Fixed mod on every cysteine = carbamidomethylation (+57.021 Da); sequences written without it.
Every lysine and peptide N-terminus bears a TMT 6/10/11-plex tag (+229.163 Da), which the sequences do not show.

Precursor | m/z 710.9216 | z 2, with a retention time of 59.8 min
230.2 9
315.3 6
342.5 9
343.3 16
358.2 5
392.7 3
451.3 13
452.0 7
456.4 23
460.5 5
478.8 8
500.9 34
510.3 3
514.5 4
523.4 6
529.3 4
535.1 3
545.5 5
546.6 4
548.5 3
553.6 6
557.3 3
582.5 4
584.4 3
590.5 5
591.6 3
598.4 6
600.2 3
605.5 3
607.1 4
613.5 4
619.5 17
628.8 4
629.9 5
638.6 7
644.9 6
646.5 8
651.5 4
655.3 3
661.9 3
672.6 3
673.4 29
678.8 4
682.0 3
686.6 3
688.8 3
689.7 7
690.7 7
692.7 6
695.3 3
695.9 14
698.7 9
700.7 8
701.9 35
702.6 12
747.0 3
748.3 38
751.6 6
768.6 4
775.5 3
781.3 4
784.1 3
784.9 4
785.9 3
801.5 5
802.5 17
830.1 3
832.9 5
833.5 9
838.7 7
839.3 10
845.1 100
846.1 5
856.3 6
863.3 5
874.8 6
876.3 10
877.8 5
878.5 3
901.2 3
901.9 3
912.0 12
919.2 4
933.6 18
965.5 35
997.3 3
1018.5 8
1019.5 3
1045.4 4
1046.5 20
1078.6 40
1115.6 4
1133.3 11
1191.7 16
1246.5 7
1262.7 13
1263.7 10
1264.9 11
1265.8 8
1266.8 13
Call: LLYEQGISLR
Confidence in the match: confident
Calculated mass: 1419.8289 Da; Explained intensity: 35%; Cleavages seen: 7 of 9; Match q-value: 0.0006; Protein match: Equilibrative nucleobase transporter 1 (Slc43a3, A2AVZ9); Protein positions: 178-187; Measured neutral mass: 1419.829 Da; Stretches of unproven order: S8-R10
Annotation:
315.3 a1
343.3 b1
358.2 y3-NH3
456.4 b2
545.5 y5
619.5 b3
655.3 y6-H2O
673.4 y6
701.9 p-H2O 2+
748.3 b4
802.5 y7
876.3 b5
933.6 b6
965.5 y8
1046.5 b7
1078.6 y9
1115.6 b8-H2O

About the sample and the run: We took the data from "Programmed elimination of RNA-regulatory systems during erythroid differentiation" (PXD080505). Species in the dataset: Homo sapiens and Mus musculus. Sample conditions: material: sorted blood reticulocytes; method: TMT multiplexed, SPS-MS3 with FAIMS; fraction: BPRP fraction 12. Enzyme used for proteolysis: trypsin. Precursor fragmentation: CID. Fragment tolerance: 0.5 m/z.